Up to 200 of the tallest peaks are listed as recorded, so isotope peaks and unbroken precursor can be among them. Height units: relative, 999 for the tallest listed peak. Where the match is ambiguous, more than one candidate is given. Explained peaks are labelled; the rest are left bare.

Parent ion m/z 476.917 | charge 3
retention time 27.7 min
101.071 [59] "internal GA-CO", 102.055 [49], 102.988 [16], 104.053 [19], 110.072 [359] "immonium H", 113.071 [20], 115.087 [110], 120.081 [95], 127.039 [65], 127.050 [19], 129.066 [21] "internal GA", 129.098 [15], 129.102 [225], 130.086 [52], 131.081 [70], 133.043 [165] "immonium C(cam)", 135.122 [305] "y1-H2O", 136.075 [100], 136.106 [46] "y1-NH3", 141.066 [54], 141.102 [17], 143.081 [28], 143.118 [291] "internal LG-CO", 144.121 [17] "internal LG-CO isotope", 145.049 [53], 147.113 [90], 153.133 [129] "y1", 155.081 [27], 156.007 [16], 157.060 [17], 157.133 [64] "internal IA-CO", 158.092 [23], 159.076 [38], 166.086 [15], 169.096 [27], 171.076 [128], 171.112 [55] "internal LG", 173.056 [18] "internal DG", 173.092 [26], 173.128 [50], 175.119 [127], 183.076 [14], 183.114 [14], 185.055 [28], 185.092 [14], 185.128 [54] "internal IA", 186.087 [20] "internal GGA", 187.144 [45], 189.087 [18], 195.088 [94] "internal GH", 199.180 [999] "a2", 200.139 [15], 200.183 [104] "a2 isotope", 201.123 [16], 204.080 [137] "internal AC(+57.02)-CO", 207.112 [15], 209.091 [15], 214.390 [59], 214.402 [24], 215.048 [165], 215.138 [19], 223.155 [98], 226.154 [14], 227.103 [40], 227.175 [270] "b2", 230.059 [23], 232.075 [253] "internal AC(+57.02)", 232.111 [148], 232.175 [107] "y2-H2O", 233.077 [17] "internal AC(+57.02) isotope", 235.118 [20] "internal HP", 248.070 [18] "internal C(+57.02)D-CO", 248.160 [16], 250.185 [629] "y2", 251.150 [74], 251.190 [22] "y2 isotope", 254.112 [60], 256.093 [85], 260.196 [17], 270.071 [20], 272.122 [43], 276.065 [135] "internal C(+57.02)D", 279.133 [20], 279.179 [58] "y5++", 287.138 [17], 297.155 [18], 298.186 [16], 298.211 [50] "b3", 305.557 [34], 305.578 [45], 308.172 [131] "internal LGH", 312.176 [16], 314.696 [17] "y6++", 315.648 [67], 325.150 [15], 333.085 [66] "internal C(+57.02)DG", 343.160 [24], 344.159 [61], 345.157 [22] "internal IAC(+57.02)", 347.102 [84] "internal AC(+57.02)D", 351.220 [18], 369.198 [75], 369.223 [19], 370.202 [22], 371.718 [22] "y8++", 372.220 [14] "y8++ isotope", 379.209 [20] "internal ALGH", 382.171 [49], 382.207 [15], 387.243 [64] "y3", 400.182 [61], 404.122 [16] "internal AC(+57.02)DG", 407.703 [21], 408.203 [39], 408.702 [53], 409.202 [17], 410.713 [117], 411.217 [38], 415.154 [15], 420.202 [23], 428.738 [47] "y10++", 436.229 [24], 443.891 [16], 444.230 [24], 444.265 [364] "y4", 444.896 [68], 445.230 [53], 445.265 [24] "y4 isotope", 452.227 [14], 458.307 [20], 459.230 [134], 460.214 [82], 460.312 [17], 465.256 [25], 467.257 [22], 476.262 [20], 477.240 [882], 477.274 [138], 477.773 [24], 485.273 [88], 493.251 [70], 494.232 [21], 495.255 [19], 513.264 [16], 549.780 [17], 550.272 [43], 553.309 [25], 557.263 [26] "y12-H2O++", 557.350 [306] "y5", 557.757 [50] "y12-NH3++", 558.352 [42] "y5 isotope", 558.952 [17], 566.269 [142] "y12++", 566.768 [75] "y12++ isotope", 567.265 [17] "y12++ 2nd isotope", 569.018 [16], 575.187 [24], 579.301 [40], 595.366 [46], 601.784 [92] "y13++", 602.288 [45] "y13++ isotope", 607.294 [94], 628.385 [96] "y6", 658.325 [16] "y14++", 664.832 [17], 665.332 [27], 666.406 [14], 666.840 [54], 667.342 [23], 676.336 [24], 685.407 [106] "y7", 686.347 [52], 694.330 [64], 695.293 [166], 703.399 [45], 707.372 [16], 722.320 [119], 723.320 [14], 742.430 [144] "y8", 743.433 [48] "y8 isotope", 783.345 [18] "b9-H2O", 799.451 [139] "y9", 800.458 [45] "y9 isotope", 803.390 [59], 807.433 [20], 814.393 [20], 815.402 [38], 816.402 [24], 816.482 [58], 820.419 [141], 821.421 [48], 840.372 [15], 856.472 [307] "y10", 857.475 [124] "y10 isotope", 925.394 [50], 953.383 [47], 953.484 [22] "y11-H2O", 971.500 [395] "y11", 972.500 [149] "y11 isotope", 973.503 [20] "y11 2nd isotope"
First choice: IIAC(+57.02)DGGGGALGHPK(+6.02) (99%)
PTMs: carbamidomethylation on C4 and a heavy SILAC label on K15 | Formula: C54[13C]6H99N19O19S | Calculated monoisotopic mass: 1427.7287 Da | Backbone bonds with an ion: 14 of 14 | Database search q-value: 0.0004 | Source protein: NADH dehydrogenase [ubiquinone] iron-sulfur protein 6, mitochondrial (Ndufs6, P52503) | Residues: 76-90 | Organism: Mus musculus | Observed mass: 1427.729 Da

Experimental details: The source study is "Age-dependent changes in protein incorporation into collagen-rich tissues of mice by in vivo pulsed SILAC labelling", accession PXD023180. The sample comes from Mus musculus. Sample details: treatment: pulsed SILAC heavy lysine diet. Proteolytic enzyme: trypsin. The experiment used HCD for fragmentation.